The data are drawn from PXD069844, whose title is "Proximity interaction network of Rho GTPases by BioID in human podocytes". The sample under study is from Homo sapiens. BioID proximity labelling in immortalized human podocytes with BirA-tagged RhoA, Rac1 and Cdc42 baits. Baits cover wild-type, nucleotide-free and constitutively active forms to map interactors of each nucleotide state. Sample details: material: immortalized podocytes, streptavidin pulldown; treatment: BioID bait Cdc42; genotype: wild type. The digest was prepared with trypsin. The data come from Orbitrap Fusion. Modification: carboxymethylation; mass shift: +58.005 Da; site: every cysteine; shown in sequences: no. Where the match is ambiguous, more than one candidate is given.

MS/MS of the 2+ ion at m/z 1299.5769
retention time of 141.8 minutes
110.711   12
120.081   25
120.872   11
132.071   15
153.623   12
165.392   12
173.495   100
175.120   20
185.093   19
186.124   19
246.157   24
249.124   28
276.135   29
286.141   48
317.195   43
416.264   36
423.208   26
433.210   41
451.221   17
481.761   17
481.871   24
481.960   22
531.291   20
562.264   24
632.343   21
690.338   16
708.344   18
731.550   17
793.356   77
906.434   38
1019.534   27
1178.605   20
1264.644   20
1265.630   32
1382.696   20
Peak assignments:
| m/z | ion |
|---|---|
| 175.12 | y1 +R |
| 246.16 | y2 +A |
| 317.20 | y3 +A |
| 416.26 | y4 +V |
| 531.29 | y5 +D |
| 632.34 | y6 +T |
| 793.36 | y7 +C |
| 906.43 | y8 +L |
| 1019.53 | y9 +L |
| 1264.64 | y12 +SGT |
| 690.34 | y13^2 +D |
| 451.22 | b4 |
| 185.09 | b2-H2O |
| 286.14 | b3-H2O |
| 433.21 | b4-H2O |
| 708.34 | b6-H2O |
| 249.12 | internal TF |
| 276.14 | internal FQ |
| 423.21 | internal FFQ |
| 120.08 | immonium F |
Rank 1: TTTFFQFCNADSGTLLCTDVAAR
Match probability: 99%
Modified residues: only the fixed ones | Elemental formula: C111H168N28O40S2 | Theoretical neutral mass: 2597.1414 Da | Error: -0.8 ppm | Bond coverage: 12 of 22 | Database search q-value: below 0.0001 | Species: Homo sapiens | Residues the ladder does not order: T1-F4, F5-A10, S12-T14